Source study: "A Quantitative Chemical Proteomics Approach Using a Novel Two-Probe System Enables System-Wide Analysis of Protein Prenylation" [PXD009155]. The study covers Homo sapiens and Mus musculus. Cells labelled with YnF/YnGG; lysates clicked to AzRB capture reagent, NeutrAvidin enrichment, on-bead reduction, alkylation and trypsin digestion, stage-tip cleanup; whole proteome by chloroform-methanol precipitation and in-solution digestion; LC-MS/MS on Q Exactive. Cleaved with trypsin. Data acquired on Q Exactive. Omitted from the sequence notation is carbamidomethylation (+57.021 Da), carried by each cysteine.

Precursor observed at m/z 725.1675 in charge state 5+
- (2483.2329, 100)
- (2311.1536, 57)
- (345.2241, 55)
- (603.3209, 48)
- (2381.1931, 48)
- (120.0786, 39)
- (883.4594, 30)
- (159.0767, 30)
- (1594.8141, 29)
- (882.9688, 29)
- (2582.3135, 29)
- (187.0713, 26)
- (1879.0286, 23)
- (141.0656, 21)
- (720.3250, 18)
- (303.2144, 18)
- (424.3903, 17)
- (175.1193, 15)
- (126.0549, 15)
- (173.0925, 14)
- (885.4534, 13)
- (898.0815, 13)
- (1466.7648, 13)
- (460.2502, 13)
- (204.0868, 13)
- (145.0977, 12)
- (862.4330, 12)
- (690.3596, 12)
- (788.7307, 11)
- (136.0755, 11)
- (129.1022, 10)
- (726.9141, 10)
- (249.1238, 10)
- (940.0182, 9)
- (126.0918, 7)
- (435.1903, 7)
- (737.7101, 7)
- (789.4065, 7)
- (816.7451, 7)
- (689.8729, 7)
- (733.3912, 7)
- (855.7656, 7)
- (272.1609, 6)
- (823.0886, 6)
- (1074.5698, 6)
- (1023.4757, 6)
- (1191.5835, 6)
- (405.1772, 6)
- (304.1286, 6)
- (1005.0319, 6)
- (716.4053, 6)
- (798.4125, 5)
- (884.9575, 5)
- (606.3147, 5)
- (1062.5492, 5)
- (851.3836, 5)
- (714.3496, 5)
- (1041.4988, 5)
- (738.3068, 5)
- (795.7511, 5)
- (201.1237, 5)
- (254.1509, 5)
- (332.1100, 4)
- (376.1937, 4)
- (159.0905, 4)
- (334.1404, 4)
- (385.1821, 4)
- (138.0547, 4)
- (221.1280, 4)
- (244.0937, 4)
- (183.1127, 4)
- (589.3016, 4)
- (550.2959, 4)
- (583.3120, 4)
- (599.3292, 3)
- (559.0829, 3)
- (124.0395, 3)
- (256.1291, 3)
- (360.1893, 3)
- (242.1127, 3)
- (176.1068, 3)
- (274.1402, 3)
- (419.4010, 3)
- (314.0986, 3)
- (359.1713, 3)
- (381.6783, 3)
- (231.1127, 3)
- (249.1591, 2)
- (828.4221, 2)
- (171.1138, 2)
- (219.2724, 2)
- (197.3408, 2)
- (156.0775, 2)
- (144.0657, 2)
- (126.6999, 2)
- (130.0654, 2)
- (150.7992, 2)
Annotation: 175.1193 -> y1 +R, 303.2144 -> y2 +K, 689.8729 -> y12^2+, 460.2502 -> y12^3+, 733.3912 -> y13^2+ +S, 1594.8141 -> y14 +E, 883.4594 -> y15^2+ +K(+43.01), 1879.0286 -> y16 +I, 940.0182 -> y16^2+, 2381.1931 -> y21, 187.0713 -> b2 +GE, 334.1404 -> b3 +F, 435.1903 -> b4 +T, 1041.4988 -> b10, 789.4065 -> y14-17^2+, 738.3068 -> b7-18, 851.3836 -> b8-18, 1023.4757 -> b10-18, 159.0767 -> a2, 254.1509 -> TAV-18 internal, 256.1291 -> TAT-18 internal, 272.1609 -> TAV internal, 274.1402 -> TAT internal, 120.0786 -> immonium F, 136.0755 -> immonium Y
Putative peptide: GEFTGTYITAVTATSNEIK(+43.01)ESPLHGTQNTINKR 30%